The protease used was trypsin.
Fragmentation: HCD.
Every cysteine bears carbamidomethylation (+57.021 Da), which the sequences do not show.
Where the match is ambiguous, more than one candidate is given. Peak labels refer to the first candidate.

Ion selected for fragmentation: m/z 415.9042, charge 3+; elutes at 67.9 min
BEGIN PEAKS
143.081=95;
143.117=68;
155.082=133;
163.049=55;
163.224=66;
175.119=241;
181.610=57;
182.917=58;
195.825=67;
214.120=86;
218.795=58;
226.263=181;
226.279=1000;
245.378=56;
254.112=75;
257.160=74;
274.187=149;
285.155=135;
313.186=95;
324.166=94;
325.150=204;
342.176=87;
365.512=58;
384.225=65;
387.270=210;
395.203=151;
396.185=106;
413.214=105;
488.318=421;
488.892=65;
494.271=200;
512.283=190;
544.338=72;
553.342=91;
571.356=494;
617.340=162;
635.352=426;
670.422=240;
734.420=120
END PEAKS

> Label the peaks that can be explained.
571.356 [y5-CH4SO], 635.352 [y5], 488.318 [y4], 175.119 [y1], 670.422 [y6-CH4SO], 387.270 [y3], 325.150 [b4-NH3], 494.271 [b6-H2O], 512.283 [b6], 617.340 [y5-H2O], 395.203 [b5-H2O], 274.187 [y2], 285.155 [int(AAAA)], 734.420 [y6], 396.185 [b5-NH3], 413.214 [b5], 143.081 [int(AA)], 313.186 [int(AAAV)], 324.166 [b4-H2O], 342.176 [b4], 214.120 [int(AAA)], 254.112 [b3-NH3], 257.160 [y2-NH3]

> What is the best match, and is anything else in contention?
{"QAAAAVVM[Oxidation]TLVR": "99%"}

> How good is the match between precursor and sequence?
The calculated m/z is 415.9043, so the error is -0.3 ppm.

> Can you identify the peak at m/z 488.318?
m/z 488.318 represents y4, namely the last 4 residues (TLVR), charge 1+.

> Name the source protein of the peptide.
TROVE domain-containing protein (CHLRE_17g726850v5, A0A2K3CQP7, Chlamydomonas reinhardtii), residues 660 to 671; it is shared, with other genes numbering 1.

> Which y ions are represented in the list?
y1, y2, y3, y4, y5 and y6.